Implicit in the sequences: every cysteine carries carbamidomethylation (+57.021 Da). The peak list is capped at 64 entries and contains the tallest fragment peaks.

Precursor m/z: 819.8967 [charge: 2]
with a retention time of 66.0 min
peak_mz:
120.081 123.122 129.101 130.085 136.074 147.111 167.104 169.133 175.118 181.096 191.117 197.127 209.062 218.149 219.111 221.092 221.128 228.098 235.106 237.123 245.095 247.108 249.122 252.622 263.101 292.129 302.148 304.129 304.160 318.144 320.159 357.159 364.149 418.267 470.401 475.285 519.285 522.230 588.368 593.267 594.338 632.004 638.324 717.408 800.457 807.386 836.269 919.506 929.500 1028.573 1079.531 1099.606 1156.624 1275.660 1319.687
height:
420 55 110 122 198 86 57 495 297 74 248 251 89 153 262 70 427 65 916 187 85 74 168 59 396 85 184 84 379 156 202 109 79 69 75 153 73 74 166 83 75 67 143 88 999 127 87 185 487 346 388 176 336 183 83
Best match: DFTPVCTTELGTVAK
Posterior probability: 90%
Calculated mass: 1637.7971 Da; Error: -11.1 ppm; Share of listed intensity explained: 56%; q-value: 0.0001; Protein match: Peroxiredoxin (bcp3, A0A0K2GCR5); Location: 40-54; Protein's organism: Nitrospira moscoviensis; Neutral mass: 1637.779 Da
Assigned peaks: 120.081 immonium F | 129.101 y1-H2O | 130.085 y1-NH3 | 147.111 y1 | 169.133 int(PV-CO) | 197.127 int(PV) | 218.149 y2 | 221.128 int(FT-CO) | 235.106 a2 | 245.095 b2-H2O | 249.122 int(FT) | 263.101 b2 | 357.159 int(PVC) | 364.149 b3 | 418.267 y4 | 475.285 y5 | 588.368 y6 | 638.324 y12++ | 717.408 y7 | 800.457 y8-H2O | 919.506 y9 | 1079.531 y10 | 1275.660 y12
Probably mixed in: AFTYGAVEPALSGTVR/2 at m/z 819.93, with 175.118 y1 | 219.111 b2 | 320.159 b3 | 519.285 y5 | 929.500 y9 | 1028.573 y10 | 1099.606 y11 | 1156.624 y12 | 1319.687 y13

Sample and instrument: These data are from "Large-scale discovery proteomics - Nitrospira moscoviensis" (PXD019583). Sample source (organism): Nitrospira moscoviensis. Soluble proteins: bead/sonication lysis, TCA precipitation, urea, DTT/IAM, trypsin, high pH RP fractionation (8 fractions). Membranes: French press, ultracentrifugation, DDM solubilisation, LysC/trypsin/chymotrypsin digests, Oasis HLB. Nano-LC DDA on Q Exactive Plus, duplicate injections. The sample: run type: fraction series; strain: M-1; genome: NZ_CP011801.1; material: cells; medium: NOB mineral salts medium with nitrite; setting: membrane bioreactor, steady state; extract: soluble protein fraction, high pH reversed-phase fractionated; fraction: high pH fraction 4. Proteolysis: trypsin.